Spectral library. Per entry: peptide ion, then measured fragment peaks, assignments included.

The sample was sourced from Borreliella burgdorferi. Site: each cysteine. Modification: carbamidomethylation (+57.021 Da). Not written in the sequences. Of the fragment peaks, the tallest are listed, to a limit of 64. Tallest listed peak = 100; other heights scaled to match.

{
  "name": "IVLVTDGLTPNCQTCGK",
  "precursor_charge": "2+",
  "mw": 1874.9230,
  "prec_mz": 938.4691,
  "msms": {"129.102": [2, "y(1)-H2O"],"178.208": 4,"185.165": [26, "a(2)"],"201.124": [2, "internal VT"],"204.135": [2, "y(2)"],"213.160": [58, "b(2)"],"274.104": [2, "internal TDG"],"281.223": 4,"286.140": [2, "internal DGL"],"296.198": [3, "internal LVT-H2O"],"312.229": [3, "internal VLV"],"314.208": [5, "internal LVT"],"326.245": [33, "b(3)"],"359.194": 2,"364.166": [7, "y(3)"],"369.178": 2,"372.135": [3, "internal PNC"],"387.189": [4, "internal TDGL"],"395.267": 2,"397.319": [4, "a(4)"],"425.314": [4, "b(4)"],"427.293": 2,"429.236": [2, "internal LVTD"],"465.214": [8, "y(4)"],"470.226": 2,"486.257": 3,"488.237": 2,"500.194": [4, "internal PNCQ"],"508.350": [2, "b(5)-H2O"],"526.362": [2, "b(5)"],"569.295": 2,"571.347": 2,"576.247": [2, "y(5)-NH3"],"581.331": 3,"583.230": 3,"593.273": [5, "y(5)"],"599.342": 5,"601.242": [4, "internal PNCQT"],"682.379": 2,"698.410": [4, "b(7)"],"700.389": 2,"712.424": 2,"753.304": [11, "y(6)"],"761.272": [2, "internal PNCQTC"],"781.449": 2,"836.305": 2,"867.347": [5, "y(7)"],"929.362": 2,"946.388": [5, "y(8)-H2O"],"947.376": [8, "y(8)-NH3"],"964.399": [100, "y(8)"],"1021.421": 4,"1047.436": [3, "y(9)-H2O"],"1048.424": [3, "y(9)-NH3"],"1065.447": [44, "y(9)"],"1178.530": [7, "y(10)"],"1217.541": [3, "y(11)-H2O"],"1235.553": [27, "y(11)"],"1332.569": [3, "y(12)-H2O"],"1350.578": [18, "y(12)"],"1433.616": [6, "y(13)-H2O"],"1451.627": [37, "y(13)"],"1550.694": [9, "y(14)"],"1663.779": [6, "y(15)"]}
}
Match confidence: 99%